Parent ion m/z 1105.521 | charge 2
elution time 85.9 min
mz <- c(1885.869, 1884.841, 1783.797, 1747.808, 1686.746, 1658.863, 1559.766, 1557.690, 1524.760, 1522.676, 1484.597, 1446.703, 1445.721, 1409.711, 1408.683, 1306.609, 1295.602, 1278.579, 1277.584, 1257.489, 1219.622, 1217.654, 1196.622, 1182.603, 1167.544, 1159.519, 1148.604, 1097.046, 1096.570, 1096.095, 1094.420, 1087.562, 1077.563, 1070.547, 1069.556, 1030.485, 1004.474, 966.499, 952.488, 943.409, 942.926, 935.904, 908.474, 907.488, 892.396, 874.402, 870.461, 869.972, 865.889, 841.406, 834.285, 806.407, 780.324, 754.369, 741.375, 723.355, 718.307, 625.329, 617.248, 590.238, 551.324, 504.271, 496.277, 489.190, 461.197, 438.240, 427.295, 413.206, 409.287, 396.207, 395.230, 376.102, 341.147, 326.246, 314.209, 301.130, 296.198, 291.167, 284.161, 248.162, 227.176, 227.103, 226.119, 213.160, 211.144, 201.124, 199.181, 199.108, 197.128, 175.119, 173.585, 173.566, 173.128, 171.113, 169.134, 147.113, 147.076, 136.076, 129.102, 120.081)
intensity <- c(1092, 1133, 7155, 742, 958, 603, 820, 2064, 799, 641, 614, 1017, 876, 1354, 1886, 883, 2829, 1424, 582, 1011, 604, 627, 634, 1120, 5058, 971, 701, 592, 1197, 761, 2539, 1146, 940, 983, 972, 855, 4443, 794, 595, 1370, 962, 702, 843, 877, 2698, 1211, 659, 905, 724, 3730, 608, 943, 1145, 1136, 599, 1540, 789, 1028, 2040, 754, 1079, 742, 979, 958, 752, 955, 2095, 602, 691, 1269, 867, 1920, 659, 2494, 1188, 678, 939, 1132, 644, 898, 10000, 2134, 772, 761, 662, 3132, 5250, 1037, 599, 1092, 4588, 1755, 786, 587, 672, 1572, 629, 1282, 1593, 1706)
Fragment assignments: 227.176 [b2], 1783.797 [y14], 199.181 [a2], 1167.544 [y9], 1004.474 [y8], 841.406 [y7], 1295.602 [y10], 892.396 [y14++], 326.246 [b3], 427.295 [b4], 1557.690 [y12], 617.248 [int. PEC(mmts)LQ], 376.102 [int. PEC(mmts)], 1408.683 [y11], 120.081 [imm. F], 129.102 [y1-H2O], 147.113 [y1], 1278.579 [y10-NH3], 136.076 [imm. Y], 314.209 [int. LVT], 754.369 [y6], 1884.841 [y15], 625.329 [y5], 496.277 [y4], 942.926 [y15++], 489.190 [int. PEC(mmts)L], 1686.746 [y13], 296.198 [int. LVT-H2O], 248.162 [y2], 395.230 [y3], 409.287 [b4-H2O], 1277.584 [y10-H2O]
Proposed sequence: ILVTPEC(mmts)LQYYSEETFTK (prob. 99%)
Explained intensity: 52%
Protein: Secretoglobin family 2B member 24 (Scgb2b24, Q7M747)
Location: 84-101
Organism: Mus musculus
Order taken from the database: none

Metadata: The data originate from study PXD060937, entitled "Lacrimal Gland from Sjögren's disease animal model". Sampled organism(s): Mus musculus. Recorded for this sample: material: lacrimal gland; strain: NOR/LtJ (NOD-derived); health: Sjögren's disease model (dry eye); time: 38 weeks of age; extract: urea lysate, S-Trap tryptic digest. The enzyme used for digestion was trypsin. Acquisition: HCD on Orbitrap Fusion ETD.